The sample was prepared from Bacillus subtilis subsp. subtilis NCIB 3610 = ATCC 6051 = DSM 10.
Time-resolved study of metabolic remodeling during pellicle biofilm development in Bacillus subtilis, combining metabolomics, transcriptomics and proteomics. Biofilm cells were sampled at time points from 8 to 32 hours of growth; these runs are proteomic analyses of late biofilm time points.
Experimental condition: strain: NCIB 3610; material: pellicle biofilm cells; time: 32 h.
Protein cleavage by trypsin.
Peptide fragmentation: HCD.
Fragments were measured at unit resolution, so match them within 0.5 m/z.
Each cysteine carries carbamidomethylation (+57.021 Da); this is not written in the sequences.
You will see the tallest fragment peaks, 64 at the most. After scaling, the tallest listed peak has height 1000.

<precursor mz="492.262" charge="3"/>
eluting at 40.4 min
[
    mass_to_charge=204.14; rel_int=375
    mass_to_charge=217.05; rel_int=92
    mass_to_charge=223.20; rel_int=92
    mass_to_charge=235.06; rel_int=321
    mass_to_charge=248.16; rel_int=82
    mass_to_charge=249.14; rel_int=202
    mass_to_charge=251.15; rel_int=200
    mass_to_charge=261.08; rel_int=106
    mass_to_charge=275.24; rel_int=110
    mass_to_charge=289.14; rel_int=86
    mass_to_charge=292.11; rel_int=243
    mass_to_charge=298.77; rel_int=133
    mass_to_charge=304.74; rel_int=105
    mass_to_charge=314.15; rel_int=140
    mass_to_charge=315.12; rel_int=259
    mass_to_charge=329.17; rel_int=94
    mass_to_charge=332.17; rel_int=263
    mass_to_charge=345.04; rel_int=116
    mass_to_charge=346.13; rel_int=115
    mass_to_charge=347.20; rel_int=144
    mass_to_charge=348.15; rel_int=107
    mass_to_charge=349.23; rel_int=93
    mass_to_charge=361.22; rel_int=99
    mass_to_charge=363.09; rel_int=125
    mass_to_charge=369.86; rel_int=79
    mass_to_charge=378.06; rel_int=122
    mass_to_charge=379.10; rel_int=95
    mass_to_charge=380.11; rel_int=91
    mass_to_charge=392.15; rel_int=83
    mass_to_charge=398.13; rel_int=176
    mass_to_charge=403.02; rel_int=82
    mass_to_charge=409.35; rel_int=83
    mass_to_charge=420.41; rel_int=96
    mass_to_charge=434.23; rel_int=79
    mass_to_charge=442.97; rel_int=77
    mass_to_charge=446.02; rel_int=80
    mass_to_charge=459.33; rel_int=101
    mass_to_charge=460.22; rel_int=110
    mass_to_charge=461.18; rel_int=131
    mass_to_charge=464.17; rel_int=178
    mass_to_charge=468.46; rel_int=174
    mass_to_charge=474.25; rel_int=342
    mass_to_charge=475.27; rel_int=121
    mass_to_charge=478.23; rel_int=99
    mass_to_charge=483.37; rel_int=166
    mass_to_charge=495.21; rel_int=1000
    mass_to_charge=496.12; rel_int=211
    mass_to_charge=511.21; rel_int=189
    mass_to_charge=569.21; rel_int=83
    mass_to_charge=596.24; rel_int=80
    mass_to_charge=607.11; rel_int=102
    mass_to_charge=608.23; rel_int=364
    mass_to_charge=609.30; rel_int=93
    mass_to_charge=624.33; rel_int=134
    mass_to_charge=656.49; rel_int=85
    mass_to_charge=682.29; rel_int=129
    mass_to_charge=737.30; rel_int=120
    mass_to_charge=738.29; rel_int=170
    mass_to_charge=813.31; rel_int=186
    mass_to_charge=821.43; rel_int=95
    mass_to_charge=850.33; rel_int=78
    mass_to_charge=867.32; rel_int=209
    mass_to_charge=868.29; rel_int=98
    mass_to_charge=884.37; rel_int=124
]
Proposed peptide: YPHLLNELYQGK
Assignment confidence: 0.99
Molecular formula: C69H103N17O19 | Monoisotopic mass: 1473.7616 Da | Explained intensity: 49% | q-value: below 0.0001 | Species: Bacillus subtilis | Order not fixed by the main ion series: G11-K12
Annotation:
[
    mass_to_charge=204.14; rel_int=375; assignment=y2
    mass_to_charge=217.05; rel_int=92; assignment=n/a
    mass_to_charge=223.20; rel_int=92; assignment=n/a
    mass_to_charge=235.06; rel_int=321; assignment=n/a
    mass_to_charge=248.16; rel_int=82; assignment=n/a
    mass_to_charge=249.14; rel_int=202; assignment=n/a
    mass_to_charge=251.15; rel_int=200; assignment=n/a
    mass_to_charge=261.08; rel_int=106; assignment=b2
    mass_to_charge=275.24; rel_int=110; assignment=n/a
    mass_to_charge=289.14; rel_int=86; assignment=n/a
    mass_to_charge=292.11; rel_int=243; assignment=n/a
    mass_to_charge=298.77; rel_int=133; assignment=n/a
    mass_to_charge=304.74; rel_int=105; assignment=y5^2
    mass_to_charge=314.15; rel_int=140; assignment=y3-18
    mass_to_charge=315.12; rel_int=259; assignment=y3-17
    mass_to_charge=329.17; rel_int=94; assignment=n/a
    mass_to_charge=332.17; rel_int=263; assignment=y3
    mass_to_charge=345.04; rel_int=116; assignment=n/a
    mass_to_charge=346.13; rel_int=115; assignment=n/a
    mass_to_charge=347.20; rel_int=144; assignment=n/a
    mass_to_charge=348.15; rel_int=107; assignment=n/a
    mass_to_charge=349.23; rel_int=93; assignment=n/a
    mass_to_charge=361.22; rel_int=99; assignment=n/a
    mass_to_charge=363.09; rel_int=125; assignment=n/a
    mass_to_charge=369.86; rel_int=79; assignment=b6^2
    mass_to_charge=378.06; rel_int=122; assignment=n/a
    mass_to_charge=379.10; rel_int=95; assignment=n/a
    mass_to_charge=380.11; rel_int=91; assignment=n/a
    mass_to_charge=392.15; rel_int=83; assignment=n/a
    mass_to_charge=398.13; rel_int=176; assignment=b3
    mass_to_charge=403.02; rel_int=82; assignment=n/a
    mass_to_charge=409.35; rel_int=83; assignment=n/a
    mass_to_charge=420.41; rel_int=96; assignment=n/a
    mass_to_charge=434.23; rel_int=79; assignment=b7^2
    mass_to_charge=442.97; rel_int=77; assignment=n/a
    mass_to_charge=446.02; rel_int=80; assignment=n/a
    mass_to_charge=459.33; rel_int=101; assignment=n/a
    mass_to_charge=460.22; rel_int=110; assignment=n/a
    mass_to_charge=461.18; rel_int=131; assignment=n/a
    mass_to_charge=464.17; rel_int=178; assignment=n/a
    mass_to_charge=468.46; rel_int=174; assignment=n/a
    mass_to_charge=474.25; rel_int=342; assignment=y8-18^2 or y8-17^2
    mass_to_charge=475.27; rel_int=121; assignment=n/a
    mass_to_charge=478.23; rel_int=99; assignment=y4-17
    mass_to_charge=483.37; rel_int=166; assignment=n/a
    mass_to_charge=495.21; rel_int=1000; assignment=y4
    mass_to_charge=496.12; rel_int=211; assignment=y4 iso1
    mass_to_charge=511.21; rel_int=189; assignment=b4
    mass_to_charge=569.21; rel_int=83; assignment=n/a
    mass_to_charge=596.24; rel_int=80; assignment=a5
    mass_to_charge=607.11; rel_int=102; assignment=n/a
    mass_to_charge=608.23; rel_int=364; assignment=y5
    mass_to_charge=609.30; rel_int=93; assignment=y5 iso1
    mass_to_charge=624.33; rel_int=134; assignment=b5
    mass_to_charge=656.49; rel_int=85; assignment=y11^2
    mass_to_charge=682.29; rel_int=129; assignment=n/a
    mass_to_charge=737.30; rel_int=120; assignment=y6
    mass_to_charge=738.29; rel_int=170; assignment=b6
    mass_to_charge=813.31; rel_int=186; assignment=n/a
    mass_to_charge=821.43; rel_int=95; assignment=n/a
    mass_to_charge=850.33; rel_int=78; assignment=b7-17
    mass_to_charge=867.32; rel_int=209; assignment=b7
    mass_to_charge=868.29; rel_int=98; assignment=b7 iso1
    mass_to_charge=884.37; rel_int=124; assignment=n/a
]